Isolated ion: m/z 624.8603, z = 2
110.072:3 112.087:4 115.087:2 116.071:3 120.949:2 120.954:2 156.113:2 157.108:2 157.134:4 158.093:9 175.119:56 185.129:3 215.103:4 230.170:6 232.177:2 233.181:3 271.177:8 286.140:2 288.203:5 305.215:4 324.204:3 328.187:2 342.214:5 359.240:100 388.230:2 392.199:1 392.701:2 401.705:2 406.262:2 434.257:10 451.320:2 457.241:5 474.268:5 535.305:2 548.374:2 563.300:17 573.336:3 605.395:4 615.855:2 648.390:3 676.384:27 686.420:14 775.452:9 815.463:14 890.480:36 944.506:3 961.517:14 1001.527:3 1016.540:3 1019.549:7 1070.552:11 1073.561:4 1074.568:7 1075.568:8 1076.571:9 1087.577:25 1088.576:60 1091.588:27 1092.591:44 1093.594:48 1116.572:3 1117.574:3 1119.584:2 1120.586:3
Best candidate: (tmtpro)-EELVDALR, probability 99%
PTMs: a TMTpro tag on the N-terminus | Chemical formula: C48[13C]7H94N12[15N]2O18 | Theoretical neutral mass: 1247.7046 Da | Share of listed intensity explained: 54% | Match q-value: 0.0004 | Source protein: Mitochondrial mRNA pseudouridine synthase RPUSD3 (RPUSD3, Q6P087) | Order not fixed by the main ion series: none
Peak identities:
112.087 → imm(R-NH3)
157.108 → y1-H2O
157.134 → internal AL-CO
158.093 → y1-NH3
175.119 → y1
185.129 → internal AL
215.103 → internal VD
271.177 → y2-NH3
286.140 → internal VDA
288.203 → y2
305.215 → tag ion
328.187 → internal LVD
342.214 → y3-NH3
359.240 → y3
406.262 → a1
434.257 → b1
457.241 → y4-NH3
474.268 → y4
535.305 → a2
563.300 → b2
573.336 → y5
615.855 → parent-H2O 2+
648.390 → a3
676.384 → b3
686.420 → y6
775.452 → b4
815.463 → y7
890.480 → b5
961.517 → b6

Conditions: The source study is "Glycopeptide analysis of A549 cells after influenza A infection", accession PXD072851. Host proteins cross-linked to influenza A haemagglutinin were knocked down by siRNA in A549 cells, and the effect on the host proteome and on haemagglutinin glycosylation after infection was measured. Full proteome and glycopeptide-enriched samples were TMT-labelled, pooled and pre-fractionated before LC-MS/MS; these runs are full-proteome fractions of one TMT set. Experimental condition: organism: Homo sapiens; influenza A virus; strain: A549; material: cells; fraction: F14. The digesting enzyme was trypsin. Fragment ions were generated by HCD.